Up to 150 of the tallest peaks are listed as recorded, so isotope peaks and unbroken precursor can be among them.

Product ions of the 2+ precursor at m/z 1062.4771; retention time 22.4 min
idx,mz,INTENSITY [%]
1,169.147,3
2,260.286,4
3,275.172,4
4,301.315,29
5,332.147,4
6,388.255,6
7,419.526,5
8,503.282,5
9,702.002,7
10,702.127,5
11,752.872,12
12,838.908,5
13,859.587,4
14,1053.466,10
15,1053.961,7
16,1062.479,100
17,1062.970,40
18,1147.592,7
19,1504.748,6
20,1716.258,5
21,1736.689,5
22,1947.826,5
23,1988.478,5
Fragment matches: y2 (275.172) | y3 (388.255) | y4 (503.282) | y10 (1147.592) | y14 (1504.748) | y14(2+) (752.872) | y16(2+) (838.908) | b18 (1736.689) | precursor-H2O(2+) (1053.466) | precursor(2+) (1062.479) | precursor-H2O(2+)+i (1053.961)
Candidate peptides:
- SSSEGGDAGNDTRNTTADLQK, strong
Formula: C81H134N28O39 | Error: +1.6 ppm | Cleavages seen: 6 of 20 | Stretches of unproven order: S1-G5, G6-D7, A8-D11, T12-A17, Q20-K21

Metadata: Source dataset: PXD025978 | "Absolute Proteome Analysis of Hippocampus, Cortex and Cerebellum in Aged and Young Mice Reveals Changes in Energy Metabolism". The specimen is from Mus musculus. Experimental condition: strain: C57BL/10J; extract: SDS lysate, MED FASP LysC and trypsin digest. Digested with trypsin. Peptides were fragmented with HCD and the spectra were recorded on Q Exactive HF.